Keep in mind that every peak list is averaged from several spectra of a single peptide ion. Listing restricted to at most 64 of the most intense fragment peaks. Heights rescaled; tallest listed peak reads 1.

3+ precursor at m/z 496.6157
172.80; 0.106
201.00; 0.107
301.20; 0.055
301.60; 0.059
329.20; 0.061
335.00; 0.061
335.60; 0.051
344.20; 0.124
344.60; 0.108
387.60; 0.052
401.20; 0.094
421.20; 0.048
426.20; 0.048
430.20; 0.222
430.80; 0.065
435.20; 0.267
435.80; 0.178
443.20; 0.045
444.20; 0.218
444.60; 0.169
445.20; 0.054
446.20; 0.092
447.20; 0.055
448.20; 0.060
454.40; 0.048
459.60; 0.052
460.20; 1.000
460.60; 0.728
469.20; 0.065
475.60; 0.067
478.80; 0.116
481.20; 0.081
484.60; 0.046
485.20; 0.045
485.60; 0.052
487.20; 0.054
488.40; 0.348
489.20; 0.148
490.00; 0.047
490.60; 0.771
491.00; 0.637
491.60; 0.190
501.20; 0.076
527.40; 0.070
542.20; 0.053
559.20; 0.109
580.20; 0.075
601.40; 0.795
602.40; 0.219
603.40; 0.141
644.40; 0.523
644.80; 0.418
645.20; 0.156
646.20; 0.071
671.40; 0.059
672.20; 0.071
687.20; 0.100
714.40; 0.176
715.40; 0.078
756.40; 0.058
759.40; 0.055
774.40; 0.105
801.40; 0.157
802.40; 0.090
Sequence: SLKPTC(+57.02)SILPLMK
How sure: 99%
Modifications: carbamidomethylation on C6
Theoretical neutral mass: 1486.8251 Da
Backbone bonds with an ion: 9 of 12
Order not shown by the fragments: S1-L2, P10-M12
Marked peaks: 488.40: y4, 601.40: y5, 714.40: y6, 801.40: y7, 401.20: y7^2, 481.20: y8^2, 644.40: y11^2, 430.20: y11^3, 201.00: b2, 329.20: b3, 426.20: b4, 527.40: b5, 687.20: b6, 344.20: b6^2, 774.40: b7, 387.60: b7^2, 444.20: b8^2, 671.40: b12^2, 435.20: b8-H2O^2, 490.60: p-H2O^3, 489.20: y4 M+1, 602.40: y5 M+1, 715.40: y6 M+1, 802.40: y7 M+1

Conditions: The material is from Danio rerio. Fragmentation mode: CID. Fragment tolerance: 0.5 m/z.